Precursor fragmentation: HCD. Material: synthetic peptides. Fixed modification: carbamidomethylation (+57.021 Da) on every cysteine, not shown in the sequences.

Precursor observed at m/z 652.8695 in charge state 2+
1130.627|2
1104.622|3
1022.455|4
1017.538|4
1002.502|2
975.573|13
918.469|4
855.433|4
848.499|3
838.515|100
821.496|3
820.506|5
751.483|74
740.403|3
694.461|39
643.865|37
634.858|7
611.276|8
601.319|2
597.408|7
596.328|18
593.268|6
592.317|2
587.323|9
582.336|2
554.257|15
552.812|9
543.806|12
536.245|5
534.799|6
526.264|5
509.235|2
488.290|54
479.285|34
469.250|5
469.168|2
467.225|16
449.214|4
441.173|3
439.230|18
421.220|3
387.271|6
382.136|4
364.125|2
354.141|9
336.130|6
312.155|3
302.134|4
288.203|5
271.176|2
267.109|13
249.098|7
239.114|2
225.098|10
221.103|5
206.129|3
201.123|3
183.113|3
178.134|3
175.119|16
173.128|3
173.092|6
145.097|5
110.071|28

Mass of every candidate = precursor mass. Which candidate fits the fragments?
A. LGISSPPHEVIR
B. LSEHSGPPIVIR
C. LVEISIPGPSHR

Candidate B: LSEHSGPPIVIR. Count the b and y ions that match: 7 for A, 19 for B and 3 for C.

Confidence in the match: secure, 99%
Peak assignments: y_1 175.119, y_2 288.203, y_3 387.271, y_5 597.408, y_6 694.461, y_7 751.483, y_8 838.515, y_9 975.573, y_9^2 488.290, y_10 1104.622, y_10^2 552.812, y_11^2 596.328, b_2 201.123, b_4 467.225, b_5 554.257, b_6 611.276, b_9 918.469, b_10 1017.538, b_11 1130.627, y_2-17 271.176, y_8-18 820.506, y_9-18^2 479.285, y_10-18^2 543.806, y_11-18^2 587.323, b_2-18 183.113, b_3-18 312.155, b_4-18 449.214, b_5-18 536.245, b_6-18 593.268, a_2 173.128, a_4 439.230, a_5 526.264, precursor-18^2 643.865, internal HS 225.098, internal EH-28 239.114, internal EH-18 249.098, internal EH 267.109, internal SEH-18 336.130, internal SEH 354.141, internal SEHS 441.173, imm. H 110.071